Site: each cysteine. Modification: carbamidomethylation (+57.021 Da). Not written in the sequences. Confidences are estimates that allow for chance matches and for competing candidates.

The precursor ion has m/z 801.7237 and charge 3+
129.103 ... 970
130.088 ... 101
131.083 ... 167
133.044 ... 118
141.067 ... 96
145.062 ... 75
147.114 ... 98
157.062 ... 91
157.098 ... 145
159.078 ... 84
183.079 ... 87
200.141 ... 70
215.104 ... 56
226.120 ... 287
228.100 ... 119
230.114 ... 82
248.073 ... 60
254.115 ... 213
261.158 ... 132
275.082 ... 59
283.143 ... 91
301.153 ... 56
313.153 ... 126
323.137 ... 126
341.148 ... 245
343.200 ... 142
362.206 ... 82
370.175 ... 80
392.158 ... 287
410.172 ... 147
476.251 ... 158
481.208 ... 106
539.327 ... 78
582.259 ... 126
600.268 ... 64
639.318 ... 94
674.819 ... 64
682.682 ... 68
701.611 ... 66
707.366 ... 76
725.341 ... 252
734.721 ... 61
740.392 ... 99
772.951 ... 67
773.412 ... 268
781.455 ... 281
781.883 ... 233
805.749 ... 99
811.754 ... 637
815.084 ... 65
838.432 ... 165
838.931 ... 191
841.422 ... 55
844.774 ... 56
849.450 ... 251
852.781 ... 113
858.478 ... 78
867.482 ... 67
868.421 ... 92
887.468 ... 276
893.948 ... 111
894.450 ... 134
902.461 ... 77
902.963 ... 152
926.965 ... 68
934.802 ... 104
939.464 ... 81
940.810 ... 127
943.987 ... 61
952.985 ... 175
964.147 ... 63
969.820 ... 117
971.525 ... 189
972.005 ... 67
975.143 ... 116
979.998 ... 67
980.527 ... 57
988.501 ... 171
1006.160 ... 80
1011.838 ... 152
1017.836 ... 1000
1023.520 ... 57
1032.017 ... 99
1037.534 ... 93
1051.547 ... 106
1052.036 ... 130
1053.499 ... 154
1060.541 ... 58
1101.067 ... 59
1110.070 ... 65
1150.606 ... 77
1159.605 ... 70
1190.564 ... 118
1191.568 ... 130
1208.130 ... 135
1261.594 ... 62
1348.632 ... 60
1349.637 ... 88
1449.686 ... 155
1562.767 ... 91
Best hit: [Gln->pyro-Glu]-QAASSATQLITSAHNATQYNTNK
How sure: 99%
PTMs: cyclisation to pyroglutamate on the N-terminus
Molecular formula: C100H159N31O38
Intensity explained: 49%
Protein's organism: Trichoplusia ni
Neutral mass: 2402.149 Da
Residues the ladder does not order: Q1-A2, T17-Q18
Marked peaks:
129.10  y1-H2O
130.09  y1-NH3
131.08  y2^2
147.11  y1
183.08  b2
226.12  a3
230.11  y4-NH3^2
254.12  b3
261.16  y2
283.14  internal-ATQ-H2O
301.15  internal-ATQ
313.15  a4
323.14  b4-H2O
341.15  b4
343.20  internal-TQL
362.21  y3
410.17  b5-H2O
476.25  y4
481.21  b6-H2O
582.26  b7-H2O
600.27  b7
639.32  y5
674.82  y12^2
725.34  y13^2
781.88  y14^2
838.43  y15^2
838.93  y15^2 M+1
868.42  y7
893.95  y16-NH3^2
894.45  y16-NH3^2 M+1
902.46  y16^2
902.96  y16^2 M+1
939.46  y8
943.99  y17-H2O^2
952.99  y17^2
980.00  y18-NH3^2
988.50  y18^2
1032.02  y19^2
1037.53  b11-H2O
1053.50  y9
1190.56  y10
1191.57  y10 M+1
1261.59  y11
1348.63  y12
1349.64  y12 M+1
1449.69  y13
1562.77  y14

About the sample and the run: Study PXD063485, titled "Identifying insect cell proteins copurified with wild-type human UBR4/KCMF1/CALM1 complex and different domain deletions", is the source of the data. Sample: Trichoplusia ni. The peptides come from proteins digested with trypsin. Tandem mass spectra were obtained on Orbitrap Exploris 480 by means of HCD fragmentation.